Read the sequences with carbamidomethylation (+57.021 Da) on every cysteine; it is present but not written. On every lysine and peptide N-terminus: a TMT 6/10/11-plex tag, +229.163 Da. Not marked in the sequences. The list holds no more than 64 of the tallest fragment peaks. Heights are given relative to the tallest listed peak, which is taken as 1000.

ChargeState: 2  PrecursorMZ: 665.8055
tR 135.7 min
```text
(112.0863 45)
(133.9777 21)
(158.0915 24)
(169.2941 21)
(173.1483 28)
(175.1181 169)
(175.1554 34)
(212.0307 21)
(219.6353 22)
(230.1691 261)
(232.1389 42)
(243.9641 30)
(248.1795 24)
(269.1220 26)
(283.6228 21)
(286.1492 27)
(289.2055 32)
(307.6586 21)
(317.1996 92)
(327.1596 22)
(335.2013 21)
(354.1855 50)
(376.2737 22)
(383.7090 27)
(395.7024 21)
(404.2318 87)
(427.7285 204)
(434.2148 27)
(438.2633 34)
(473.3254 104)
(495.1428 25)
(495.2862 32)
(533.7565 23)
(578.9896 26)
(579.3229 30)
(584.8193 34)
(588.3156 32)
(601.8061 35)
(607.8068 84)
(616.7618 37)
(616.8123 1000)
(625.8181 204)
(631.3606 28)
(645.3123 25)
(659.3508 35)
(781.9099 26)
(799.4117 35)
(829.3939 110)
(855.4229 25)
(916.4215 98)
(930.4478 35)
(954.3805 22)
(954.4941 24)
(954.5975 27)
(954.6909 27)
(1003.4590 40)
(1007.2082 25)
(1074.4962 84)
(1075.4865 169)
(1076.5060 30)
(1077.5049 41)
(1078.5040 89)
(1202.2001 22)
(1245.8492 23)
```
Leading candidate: SSPSAAS[Phospho]MQR [99%]
Mods: phosphorylation on S7 | Calculated mass: 1329.5951 Da | Protein: Flagellar associated protein (CHLRE_09g387689v5, A0A2K3DDV4) | Position in protein: 1063-1072 | Protein's organism: Chlamydomonas reinhardtii
Annotated peaks: {"Imm-R-NH3": 112.0863, "y1-NH3": 158.0915, "y1": 175.1181, "intact tag": 230.1691, "y2-NH3": 286.1492, "a1": 289.2055, "b1": 317.1996, "b2": 404.2318, "y3": 434.2148, "b4": 588.3156, "parent-H3PO4^2": 616.8123, "a5": 631.3606, "y6-H3PO4": 645.3123, "b5": 659.3508, "b7-H3PO4": 799.4117, "y8-H3PO4": 829.3939, "y9-H3PO4": 916.4215, "b8-H3PO4": 930.4478}

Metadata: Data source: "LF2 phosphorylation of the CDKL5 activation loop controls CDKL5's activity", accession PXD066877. The biological source of the sample is Chlamydomonas reinhardtii. Recorded for this sample: method: TMT 6-plex, Q Exactive Plus. Proteolysis was carried out with trypsin. Peptides were fragmented with HCD.